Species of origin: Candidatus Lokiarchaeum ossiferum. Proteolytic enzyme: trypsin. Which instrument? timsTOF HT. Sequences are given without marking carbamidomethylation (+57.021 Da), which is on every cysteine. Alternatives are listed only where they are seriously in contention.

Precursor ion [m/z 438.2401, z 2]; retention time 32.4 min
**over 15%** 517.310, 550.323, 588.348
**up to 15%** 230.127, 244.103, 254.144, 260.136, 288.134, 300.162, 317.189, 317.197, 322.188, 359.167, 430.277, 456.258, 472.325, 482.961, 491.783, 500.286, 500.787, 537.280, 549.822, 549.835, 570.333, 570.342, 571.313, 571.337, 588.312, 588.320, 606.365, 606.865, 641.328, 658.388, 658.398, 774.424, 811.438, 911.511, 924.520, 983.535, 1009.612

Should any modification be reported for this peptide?
No, there is none to report.

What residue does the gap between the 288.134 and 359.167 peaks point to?
For a gap of 71.033, the match is alanine (A), with residue mass 71.037.

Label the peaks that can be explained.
{"y3 +AAR": 317.189, "y4 +L": 430.277, "y5 +S": 517.310, "y6 +A": 588.348, "y7 +W": 774.424, "b2 +TW": 288.134, "b3 +A": 359.167, "y3-NH3": 300.162, "y5-NH3": 500.286, "y6-H2O": 570.333, "y6-NH3": 571.313, "a2": 260.136}

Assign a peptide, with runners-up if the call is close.
1. TWASLAAR - 99%

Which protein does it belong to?
H(2):CoB-CoM heterodisulfide,ferredoxin reductase subunit B (NEF87_001640, A0ABY6HPB2), residues 55 to 62.